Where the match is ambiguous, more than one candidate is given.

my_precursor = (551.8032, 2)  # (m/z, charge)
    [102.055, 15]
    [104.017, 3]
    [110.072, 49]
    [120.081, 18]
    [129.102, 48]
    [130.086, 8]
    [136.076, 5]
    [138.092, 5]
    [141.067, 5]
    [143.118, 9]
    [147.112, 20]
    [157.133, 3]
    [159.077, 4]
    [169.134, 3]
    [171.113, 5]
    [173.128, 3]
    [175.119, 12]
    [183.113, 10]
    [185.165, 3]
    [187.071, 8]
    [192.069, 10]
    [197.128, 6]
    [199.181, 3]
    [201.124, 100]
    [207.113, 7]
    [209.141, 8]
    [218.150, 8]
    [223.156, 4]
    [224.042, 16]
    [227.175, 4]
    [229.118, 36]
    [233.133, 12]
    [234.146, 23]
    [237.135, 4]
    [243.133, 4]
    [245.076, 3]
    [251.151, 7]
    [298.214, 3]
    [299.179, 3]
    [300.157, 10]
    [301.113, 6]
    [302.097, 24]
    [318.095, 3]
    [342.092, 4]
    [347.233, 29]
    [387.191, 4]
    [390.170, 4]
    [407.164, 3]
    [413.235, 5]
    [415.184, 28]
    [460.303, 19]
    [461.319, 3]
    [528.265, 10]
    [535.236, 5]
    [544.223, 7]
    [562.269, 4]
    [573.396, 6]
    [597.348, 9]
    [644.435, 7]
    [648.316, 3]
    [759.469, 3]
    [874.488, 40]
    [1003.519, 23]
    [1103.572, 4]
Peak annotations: 147.112 y1; 234.146 y2; 347.233 y3; 573.396 y5; 644.435 y6; 759.469 y7; 874.488 y8; 1003.519 y9; 229.118 b2; 129.102 y1-H2O; 130.086 y1-NH3; 201.124 a2; 298.214 internal ALI; 300.157 internal DAL; 302.097 internal DDA; 415.184 internal DDAL; 102.055 immonium E
Matches: {"VEDDALILSK": "99%"}
Share of listed intensity explained: 56%
Source protein: Small ribosomal subunit protein bS1 homolog (ypfD, P38494)
Taxon: Bacillus subtilis

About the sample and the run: Derived from Bacillus subtilis subsp. subtilis str. 168. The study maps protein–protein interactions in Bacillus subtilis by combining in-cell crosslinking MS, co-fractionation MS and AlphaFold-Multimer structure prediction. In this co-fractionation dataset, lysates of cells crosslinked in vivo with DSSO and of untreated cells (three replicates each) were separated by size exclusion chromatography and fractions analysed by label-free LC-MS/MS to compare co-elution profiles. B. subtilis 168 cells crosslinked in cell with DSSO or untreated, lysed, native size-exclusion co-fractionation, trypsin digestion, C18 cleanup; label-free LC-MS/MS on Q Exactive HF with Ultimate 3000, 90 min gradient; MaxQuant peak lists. The sample: strain: 168. Protein cleavage by trypsin.